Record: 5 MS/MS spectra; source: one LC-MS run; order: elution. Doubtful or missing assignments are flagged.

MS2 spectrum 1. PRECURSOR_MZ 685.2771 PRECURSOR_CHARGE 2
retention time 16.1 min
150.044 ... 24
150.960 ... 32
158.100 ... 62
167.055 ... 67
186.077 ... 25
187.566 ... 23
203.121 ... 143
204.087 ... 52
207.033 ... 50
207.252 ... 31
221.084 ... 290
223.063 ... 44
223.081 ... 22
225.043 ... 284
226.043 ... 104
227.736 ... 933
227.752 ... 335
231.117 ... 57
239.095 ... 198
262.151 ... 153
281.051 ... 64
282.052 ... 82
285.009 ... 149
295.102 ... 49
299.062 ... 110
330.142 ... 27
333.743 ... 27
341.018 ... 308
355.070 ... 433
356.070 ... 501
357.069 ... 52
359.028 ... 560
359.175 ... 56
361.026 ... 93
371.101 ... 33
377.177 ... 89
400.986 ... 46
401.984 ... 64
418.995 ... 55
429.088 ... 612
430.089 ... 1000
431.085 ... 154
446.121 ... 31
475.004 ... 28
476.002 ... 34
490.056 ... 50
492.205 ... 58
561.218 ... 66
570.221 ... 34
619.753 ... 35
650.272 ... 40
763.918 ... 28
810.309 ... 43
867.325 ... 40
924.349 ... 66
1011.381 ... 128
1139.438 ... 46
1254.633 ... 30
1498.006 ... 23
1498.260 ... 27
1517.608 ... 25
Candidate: MVQSGGC(+57.02)SAN(+0.98)DSR, 90%
Mods: carbamidomethylation on C7 and deamidation on N10
Mass error: -0.1 ppm
Bond coverage: 10 of 12
Neutral mass: 1368.540 Da
Residues the ladder does not order: S8-A9, S12-R13
Peak assignments: 203.12 is a2, 231.12 is b2, 262.15 is y2, 359.18 is b3, 377.18 is y3, 492.21 is y4, 561.22 is y11-H2O²⁺, 570.22 is y11²⁺, 619.75 is y12²⁺, 650.27 is y6, 810.31 is y7, 867.33 is y8, 924.35 is y9, 1011.38 is y10, 1139.44 is y11

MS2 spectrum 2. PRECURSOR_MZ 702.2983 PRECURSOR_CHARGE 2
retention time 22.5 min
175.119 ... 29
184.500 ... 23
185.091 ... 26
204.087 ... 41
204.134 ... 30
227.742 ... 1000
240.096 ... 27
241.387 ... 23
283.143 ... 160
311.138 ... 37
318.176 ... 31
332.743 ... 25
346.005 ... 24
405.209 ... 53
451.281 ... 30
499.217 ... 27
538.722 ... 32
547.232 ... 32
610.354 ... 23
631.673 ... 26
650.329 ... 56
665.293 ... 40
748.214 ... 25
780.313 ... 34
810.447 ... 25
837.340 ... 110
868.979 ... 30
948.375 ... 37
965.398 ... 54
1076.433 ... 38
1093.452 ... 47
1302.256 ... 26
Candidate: YFQQGDMESNGK, 99%
Mods: none
Mass error: -0.2 ppm
Bond coverage: 8 of 11
Neutral mass: 1402.582 Da
Residues the ladder does not order: Y1-F2, M7-E8, G11-K12
Peak assignments: 204.13 is y2, 283.14 is a2, 311.14 is b2, 318.18 is y3, 405.21 is y4, 538.72 is y10-NH3²⁺, 547.23 is y10²⁺, 665.29 is y6, 780.31 is y7, 837.34 is y8, 948.38 is y9-NH3, 965.40 is y9, 1076.43 is y10-NH3, 1093.45 is y10

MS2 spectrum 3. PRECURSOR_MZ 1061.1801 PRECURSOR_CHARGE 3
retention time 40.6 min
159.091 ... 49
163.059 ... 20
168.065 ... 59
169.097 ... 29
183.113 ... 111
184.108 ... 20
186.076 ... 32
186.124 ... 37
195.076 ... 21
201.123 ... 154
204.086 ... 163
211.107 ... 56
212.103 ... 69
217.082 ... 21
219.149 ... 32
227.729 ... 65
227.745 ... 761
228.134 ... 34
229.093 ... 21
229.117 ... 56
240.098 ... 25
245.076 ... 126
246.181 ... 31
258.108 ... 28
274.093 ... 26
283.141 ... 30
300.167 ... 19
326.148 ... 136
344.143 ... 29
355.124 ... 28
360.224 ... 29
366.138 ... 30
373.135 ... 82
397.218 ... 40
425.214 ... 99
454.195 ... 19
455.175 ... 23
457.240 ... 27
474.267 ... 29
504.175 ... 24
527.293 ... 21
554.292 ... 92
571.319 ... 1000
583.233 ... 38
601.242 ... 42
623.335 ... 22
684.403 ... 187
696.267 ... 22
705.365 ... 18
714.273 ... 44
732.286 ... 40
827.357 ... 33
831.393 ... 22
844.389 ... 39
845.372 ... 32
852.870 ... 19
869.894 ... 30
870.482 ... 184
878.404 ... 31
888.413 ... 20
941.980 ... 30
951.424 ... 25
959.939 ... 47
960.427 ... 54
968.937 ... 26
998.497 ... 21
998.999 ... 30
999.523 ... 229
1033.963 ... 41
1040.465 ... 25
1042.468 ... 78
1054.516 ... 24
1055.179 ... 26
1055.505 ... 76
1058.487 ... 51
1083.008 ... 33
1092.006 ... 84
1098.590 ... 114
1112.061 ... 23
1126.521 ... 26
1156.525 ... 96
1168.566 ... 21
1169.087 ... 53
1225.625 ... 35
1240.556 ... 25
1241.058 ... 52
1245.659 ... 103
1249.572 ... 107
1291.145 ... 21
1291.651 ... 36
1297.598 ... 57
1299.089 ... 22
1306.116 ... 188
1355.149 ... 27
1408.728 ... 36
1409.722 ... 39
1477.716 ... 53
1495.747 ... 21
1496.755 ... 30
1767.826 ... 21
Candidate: EVDEQMLNVQNK(+57.02)NSSYFVEWIPNNVK, 70%
Neutral mass: 3180.518 Da
Peak assignments: 159.09 is immonium W, 184.11 is internal PN-CO, 201.12 is a2, 211.11 is b2-H2O, 212.10 is internal PN, 217.08 is internal DE-CO, 228.13 is internal LN, 229.09 is internal NN, 229.12 is b2, 240.10 is internal EQ-H2O, 245.08 is internal DE, 246.18 is y2, 258.11 is internal EQ, 300.17 is internal NK(+57.02), 326.15 is internal PNN, 344.14 is b3, 355.12 is internal DEQ-H2O, 360.22 is y3, 373.14 is internal DEQ, 425.21 is internal PNNV, 455.18 is b4-H2O, 457.24 is y4-NH3, 474.27 is y4, 504.18 is internal DEQM, 527.29 is internal VQNK(+57.02), 554.29 is y5-NH3, 571.32 is y5, 583.23 is b5-H2O, 601.24 is b5, 623.34 is y10²⁺, 684.40 is y6, 714.27 is b6-H2O, 732.29 is b6, 827.36 is b7-H2O, 845.37 is b7, 870.48 is y7, 878.40 is b15-H2O²⁺, 959.94 is b16-H2O²⁺, 960.43 is b16-NH3²⁺, 968.94 is b16²⁺, 998.50 is y16²⁺, 999.00 is y16²⁺ 13C, 999.52 is y8, 1033.96 is b17-NH3²⁺, 1040.47 is b9-H2O, 1042.47 is b17²⁺, 1055.18 is p-H2O³⁺, 1055.51 is p-NH3³⁺, 1058.49 is b9, 1083.01 is b18-H2O²⁺, 1092.01 is b18²⁺, 1098.59 is y9, 1112.06 is y18²⁺, 1156.53 is b19²⁺, 1169.09 is y19²⁺, 1225.63 is y20²⁺, 1240.56 is b20-H2O²⁺, 1241.06 is b20-NH3²⁺, 1245.66 is y10, 1249.57 is b20²⁺, 1291.15 is y21²⁺, 1291.65 is y21²⁺ 13C, 1297.60 is b21-NH3²⁺, 1306.12 is b21²⁺, 1408.73 is y11, 1409.72 is y11 13C, 1495.75 is y12, 1496.76 is y12 13C

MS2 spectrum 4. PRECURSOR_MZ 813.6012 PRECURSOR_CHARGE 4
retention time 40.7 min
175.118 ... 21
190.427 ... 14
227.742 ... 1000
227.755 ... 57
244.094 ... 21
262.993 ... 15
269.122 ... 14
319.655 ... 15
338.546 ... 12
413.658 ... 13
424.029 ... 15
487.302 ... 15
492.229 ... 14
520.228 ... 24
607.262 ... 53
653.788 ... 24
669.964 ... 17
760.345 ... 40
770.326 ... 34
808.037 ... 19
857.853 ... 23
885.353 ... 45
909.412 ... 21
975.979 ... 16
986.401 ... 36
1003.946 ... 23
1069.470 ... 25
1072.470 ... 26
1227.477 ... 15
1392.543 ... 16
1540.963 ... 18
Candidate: VSQGHN(+0.98)GDLYFSNVMLQDMQTDYSC(+57.02)NAR, 85%
Mods: deamidation on N6 and carbamidomethylation on C25
Mass error: +0.1 ppm
Bond coverage: 12 of 27
Neutral mass: 3250.376 Da
Residues the ladder does not order: V1-L9, F11-S12, N13-V14, M15-D18, C25-A27
Peak assignments: 175.12 is y1, 520.23 is y4, 607.26 is y5, 653.79 is b12²⁺, 760.35 is b14²⁺, 770.33 is y6, 857.85 is y14-H2O²⁺, 885.35 is y7, 909.41 is b9, 986.40 is y8, 1003.95 is b18²⁺, 1069.47 is b19²⁺, 1072.47 is b10

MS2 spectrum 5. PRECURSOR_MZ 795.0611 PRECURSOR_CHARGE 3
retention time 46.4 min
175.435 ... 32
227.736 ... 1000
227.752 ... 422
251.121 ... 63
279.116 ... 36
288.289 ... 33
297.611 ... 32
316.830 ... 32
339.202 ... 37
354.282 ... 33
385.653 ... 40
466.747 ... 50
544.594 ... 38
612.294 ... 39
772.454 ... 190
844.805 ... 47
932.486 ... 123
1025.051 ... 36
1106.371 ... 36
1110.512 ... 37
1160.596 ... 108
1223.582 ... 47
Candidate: MFMSELSGNIIDIC(+57.02)PVGALTSK, 60%
Neutral mass: 2382.161 Da
Peak assignments: 251.12 is a2, 279.12 is b2, 466.75 is y9²⁺, 772.45 is y8, 932.49 is y9, 1160.60 is y11, 1223.58 is b11

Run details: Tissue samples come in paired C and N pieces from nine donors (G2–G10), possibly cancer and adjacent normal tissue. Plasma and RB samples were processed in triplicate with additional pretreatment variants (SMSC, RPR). Proteins digested either in solution (ISD) or by protein aggregation capture (PAC); optional plasma pretreatments coded SMSC and RPR; LC-MS/MS proteomics. The digest was prepared with trypsin. Fragmentation by HCD.